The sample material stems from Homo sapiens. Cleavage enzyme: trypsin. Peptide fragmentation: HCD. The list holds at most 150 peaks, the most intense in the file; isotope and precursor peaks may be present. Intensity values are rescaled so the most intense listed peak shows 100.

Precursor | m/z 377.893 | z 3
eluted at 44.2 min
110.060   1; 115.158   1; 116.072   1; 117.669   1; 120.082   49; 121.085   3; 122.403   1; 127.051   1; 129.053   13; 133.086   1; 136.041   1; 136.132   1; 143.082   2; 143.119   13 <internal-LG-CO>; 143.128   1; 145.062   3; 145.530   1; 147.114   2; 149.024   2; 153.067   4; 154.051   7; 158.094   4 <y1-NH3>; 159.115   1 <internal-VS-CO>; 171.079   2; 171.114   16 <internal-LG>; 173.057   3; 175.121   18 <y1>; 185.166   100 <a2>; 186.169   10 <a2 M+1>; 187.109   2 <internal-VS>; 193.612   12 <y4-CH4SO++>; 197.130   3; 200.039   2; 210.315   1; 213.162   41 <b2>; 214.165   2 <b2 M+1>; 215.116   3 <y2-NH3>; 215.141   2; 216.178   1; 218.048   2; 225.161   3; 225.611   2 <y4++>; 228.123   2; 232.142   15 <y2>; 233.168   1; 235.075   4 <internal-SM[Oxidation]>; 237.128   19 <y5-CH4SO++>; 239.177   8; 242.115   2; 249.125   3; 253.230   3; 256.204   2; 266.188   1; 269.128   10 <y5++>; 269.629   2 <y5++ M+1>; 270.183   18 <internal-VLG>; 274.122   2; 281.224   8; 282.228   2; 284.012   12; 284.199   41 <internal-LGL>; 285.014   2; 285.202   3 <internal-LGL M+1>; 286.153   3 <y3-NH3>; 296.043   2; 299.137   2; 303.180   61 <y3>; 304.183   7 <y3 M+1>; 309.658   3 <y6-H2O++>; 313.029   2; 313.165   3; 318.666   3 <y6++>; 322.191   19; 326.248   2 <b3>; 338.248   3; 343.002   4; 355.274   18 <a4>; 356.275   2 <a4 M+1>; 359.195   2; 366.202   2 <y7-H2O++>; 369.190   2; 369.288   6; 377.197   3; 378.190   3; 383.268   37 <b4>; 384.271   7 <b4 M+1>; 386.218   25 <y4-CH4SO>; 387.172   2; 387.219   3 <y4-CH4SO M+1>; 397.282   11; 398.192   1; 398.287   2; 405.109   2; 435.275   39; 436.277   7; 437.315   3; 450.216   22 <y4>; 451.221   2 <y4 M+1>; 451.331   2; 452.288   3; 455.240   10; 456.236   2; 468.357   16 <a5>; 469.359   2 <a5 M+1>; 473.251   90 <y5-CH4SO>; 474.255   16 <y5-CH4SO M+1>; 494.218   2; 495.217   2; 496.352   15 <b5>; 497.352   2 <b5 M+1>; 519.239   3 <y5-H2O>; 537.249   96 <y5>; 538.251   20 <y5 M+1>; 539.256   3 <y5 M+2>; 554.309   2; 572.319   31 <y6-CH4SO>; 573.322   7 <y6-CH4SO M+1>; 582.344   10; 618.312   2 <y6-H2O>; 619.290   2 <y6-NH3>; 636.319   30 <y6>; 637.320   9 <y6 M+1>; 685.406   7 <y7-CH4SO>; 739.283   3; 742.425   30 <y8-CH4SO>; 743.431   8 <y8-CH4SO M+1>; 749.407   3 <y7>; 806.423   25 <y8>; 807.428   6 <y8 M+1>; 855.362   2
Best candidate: LVLGLVSM[Oxidation]AGR (almost certain)
Calculated mass: 1130.6482 Da | Bond coverage: 9 of 10 | Organism: Homo sapiens | Neutral mass: 1130.657 Da